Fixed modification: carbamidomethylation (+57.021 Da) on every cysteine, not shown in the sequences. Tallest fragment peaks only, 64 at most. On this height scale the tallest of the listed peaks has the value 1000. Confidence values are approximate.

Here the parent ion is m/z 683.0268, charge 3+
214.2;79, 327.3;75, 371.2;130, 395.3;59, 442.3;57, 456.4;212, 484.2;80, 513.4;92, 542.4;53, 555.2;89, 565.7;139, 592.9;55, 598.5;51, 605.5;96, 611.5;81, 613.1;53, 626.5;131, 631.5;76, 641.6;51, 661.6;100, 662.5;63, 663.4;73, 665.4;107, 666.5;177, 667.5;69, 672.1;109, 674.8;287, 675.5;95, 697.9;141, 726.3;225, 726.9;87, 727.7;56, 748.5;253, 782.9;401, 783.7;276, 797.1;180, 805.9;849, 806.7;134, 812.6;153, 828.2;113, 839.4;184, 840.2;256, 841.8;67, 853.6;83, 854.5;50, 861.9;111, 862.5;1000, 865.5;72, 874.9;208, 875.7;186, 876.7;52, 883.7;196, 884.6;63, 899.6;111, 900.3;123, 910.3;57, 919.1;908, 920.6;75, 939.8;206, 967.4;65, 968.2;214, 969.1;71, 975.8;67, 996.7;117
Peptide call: LGEALIEVSEIR(+10)EPCWK(+8) (moderate, 65%)
Observed mass: 2046.059 Da
Matched peaks: 782.9 y12++ | 726.3 b7 or y11++ | 874.9 y14++ | 839.4 y13++ | 626.5 y15+++ | 371.2 b4 | 661.6 y10++ | 865.5 y14-H2O++ | 967.4 y16++

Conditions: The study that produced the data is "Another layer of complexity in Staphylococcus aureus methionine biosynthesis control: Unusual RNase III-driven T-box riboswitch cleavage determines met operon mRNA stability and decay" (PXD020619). Derived from Staphylococcus aureus subsp. aureus str. Newman. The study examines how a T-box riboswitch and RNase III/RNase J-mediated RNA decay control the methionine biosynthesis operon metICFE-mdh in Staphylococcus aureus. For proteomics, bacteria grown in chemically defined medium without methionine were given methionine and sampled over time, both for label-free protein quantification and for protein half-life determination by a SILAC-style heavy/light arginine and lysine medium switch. The enzyme used for digestion was trypsin. MS2 fragmentation method: CID. Low-resolution MS/MS; allow 0.5 m/z on fragment masses.